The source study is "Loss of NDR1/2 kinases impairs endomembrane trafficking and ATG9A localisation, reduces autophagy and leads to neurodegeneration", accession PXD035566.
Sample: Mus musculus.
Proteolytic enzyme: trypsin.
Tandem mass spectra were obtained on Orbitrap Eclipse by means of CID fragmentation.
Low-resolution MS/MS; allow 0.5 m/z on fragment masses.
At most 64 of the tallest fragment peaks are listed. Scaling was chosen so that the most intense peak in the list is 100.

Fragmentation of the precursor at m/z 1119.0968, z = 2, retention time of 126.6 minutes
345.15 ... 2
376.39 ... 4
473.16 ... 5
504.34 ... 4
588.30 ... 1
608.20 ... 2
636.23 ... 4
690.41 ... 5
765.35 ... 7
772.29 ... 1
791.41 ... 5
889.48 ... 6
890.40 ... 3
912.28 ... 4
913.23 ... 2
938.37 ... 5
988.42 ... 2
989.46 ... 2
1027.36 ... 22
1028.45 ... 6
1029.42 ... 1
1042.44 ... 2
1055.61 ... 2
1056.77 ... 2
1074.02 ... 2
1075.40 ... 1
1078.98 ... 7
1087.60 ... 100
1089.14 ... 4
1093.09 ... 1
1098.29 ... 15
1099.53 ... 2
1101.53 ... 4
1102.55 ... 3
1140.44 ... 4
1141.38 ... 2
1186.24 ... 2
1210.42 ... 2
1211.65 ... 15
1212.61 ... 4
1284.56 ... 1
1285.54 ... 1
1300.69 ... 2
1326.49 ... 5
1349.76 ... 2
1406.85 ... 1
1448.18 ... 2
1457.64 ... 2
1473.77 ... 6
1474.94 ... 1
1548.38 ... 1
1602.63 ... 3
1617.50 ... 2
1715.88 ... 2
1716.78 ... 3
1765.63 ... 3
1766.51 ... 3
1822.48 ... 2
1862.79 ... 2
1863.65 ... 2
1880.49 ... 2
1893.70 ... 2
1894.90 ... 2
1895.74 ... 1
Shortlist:
1) [+229.1629]-LWGTSDVVQEIQEM[+15.9949]K[+229.1629]	probable
Elemental formula: C93[13C]8H163N21[15N]2O31S
Monoisotopic mass: 2236.1815 Da
Error: -1.1 ppm
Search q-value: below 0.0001
Source protein: Solute carrier family 2, facilitated glucose transporter member 3 (Slc2a3, P32037)
Species: Mus musculus
Observed mass: 2236.179 Da
Peak annotations: {"376.39": "y1", "889.48": "b6", "1087.60": "b8", "890.40": "b6 isotope"}